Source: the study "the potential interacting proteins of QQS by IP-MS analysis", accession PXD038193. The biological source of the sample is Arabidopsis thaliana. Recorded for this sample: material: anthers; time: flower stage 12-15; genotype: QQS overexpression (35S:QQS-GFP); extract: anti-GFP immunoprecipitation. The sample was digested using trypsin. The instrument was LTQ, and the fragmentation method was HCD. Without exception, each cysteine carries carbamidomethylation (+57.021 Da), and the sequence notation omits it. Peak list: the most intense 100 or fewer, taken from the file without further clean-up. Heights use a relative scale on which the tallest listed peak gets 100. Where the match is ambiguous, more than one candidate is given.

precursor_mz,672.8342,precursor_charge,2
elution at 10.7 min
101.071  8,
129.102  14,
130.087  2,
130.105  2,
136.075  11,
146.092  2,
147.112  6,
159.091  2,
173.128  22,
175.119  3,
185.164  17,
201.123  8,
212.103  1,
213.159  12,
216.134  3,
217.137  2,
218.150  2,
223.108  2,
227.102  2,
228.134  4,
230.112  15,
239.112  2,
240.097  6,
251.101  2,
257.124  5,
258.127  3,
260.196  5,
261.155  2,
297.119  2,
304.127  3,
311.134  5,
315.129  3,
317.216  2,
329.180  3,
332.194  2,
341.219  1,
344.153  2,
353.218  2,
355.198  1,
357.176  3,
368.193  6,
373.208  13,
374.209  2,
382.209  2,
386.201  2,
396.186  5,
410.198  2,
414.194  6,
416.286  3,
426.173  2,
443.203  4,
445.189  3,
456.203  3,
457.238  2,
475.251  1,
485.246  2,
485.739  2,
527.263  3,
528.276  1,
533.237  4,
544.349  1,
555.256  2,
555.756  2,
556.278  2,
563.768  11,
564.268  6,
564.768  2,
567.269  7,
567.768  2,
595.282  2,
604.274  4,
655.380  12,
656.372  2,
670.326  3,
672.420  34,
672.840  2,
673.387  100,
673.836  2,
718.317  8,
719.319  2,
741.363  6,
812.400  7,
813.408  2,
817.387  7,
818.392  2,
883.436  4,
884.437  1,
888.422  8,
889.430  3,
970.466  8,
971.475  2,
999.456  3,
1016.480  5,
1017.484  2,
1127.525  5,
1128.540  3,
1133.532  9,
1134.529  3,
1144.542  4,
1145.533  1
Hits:
  TVQQAVNACPEK: 99%
PTMs: only the fixed ones
Monoisotopic mass: 1343.6503 Da
Measured neutral mass: 1343.654 Da
Peak assignments: 101.071 Imm-Q, 129.102 y(1)-H2O, 130.087 y(1)-NH3, 130.105 y(1)-H2O 13C, 147.112 y(1), 173.128 a(2), 201.123 b(2), 329.180 b(3), 355.198 y(3)-H2O, 373.208 y(3), 374.209 y(3) 13C, 457.238 b(4), 528.276 b(5), 533.237 y(4), 563.768 y(10)-H2O^2+, 564.268 y(10)-H2O^2+ 13C, 564.768 y(10)-H2O^2+ 13C2, 604.274 y(5), 718.317 y(6), 719.319 y(6) 13C, 817.387 y(7), 818.392 y(7) 13C, 888.422 y(8), 889.430 y(8) 13C, 999.456 y(9)-NH3, 1016.480 y(9), 1017.484 y(9) 13C, 1144.542 y(10)